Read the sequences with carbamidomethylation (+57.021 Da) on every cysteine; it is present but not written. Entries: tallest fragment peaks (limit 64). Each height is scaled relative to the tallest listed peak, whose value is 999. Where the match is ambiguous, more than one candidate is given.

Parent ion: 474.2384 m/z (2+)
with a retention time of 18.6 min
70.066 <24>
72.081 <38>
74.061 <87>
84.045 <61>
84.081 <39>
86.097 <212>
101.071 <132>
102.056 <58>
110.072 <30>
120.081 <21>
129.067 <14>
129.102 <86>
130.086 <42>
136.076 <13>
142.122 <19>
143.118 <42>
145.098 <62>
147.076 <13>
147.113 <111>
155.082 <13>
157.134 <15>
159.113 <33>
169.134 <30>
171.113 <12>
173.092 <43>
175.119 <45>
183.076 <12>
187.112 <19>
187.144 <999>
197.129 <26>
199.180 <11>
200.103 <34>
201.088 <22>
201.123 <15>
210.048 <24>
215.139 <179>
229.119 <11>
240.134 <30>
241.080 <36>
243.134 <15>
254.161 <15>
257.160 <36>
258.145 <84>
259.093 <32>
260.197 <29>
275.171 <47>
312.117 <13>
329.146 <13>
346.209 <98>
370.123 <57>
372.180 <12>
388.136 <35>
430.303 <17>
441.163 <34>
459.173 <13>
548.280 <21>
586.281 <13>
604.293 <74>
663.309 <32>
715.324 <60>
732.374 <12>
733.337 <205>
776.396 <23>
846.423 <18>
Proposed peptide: TLEEEAQK
Match confidence: 99%
Other candidates: none
Calculated monoisotopic mass: 946.4607 Da
Intensity explained: 80%
Backbone bonds with an ion: 6 of 7
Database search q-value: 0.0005
Neutral mass: 946.462 Da
Residues the ladder does not order: none
Fragment ions: 147.113: y1 +K, 275.171: y2 +Q, 346.209: y3 +A, 604.293: y5 +EE, 733.337: y6 +E, 846.423: y7 +L, 215.139: b2 +TL, 129.102: y1-H2O, 130.086: y1-NH3, 257.160: y2-H2O, 258.145: y2-NH3, 586.281: y5-H2O, 715.324: y6-H2O, 197.129: b2-H2O, 74.061: a1, 187.144: a2, 173.092: internal-EA-CO, 183.076: internal-EA-H2O, 200.103: internal-AQ, 201.088: internal-EA, 241.080: internal-EE-H2O, 243.134: internal-LE, 259.093: internal-EE, 329.146: internal-EAQ, 370.123: internal-EEE-H2O, 388.136: internal-EEE, 459.173: internal-EEEA, 84.045: imm. E-H2O, 84.081: imm. K-NH3, 86.097: imm. L/I, 101.071: imm. Q, 102.056: imm. E

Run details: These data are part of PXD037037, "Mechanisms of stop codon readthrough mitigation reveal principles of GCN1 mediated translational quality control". The study's record names Caenorhabditis elegans and Homo sapiens. The digest was prepared with trypsin. These are HCD spectra acquired on Q Exactive HF.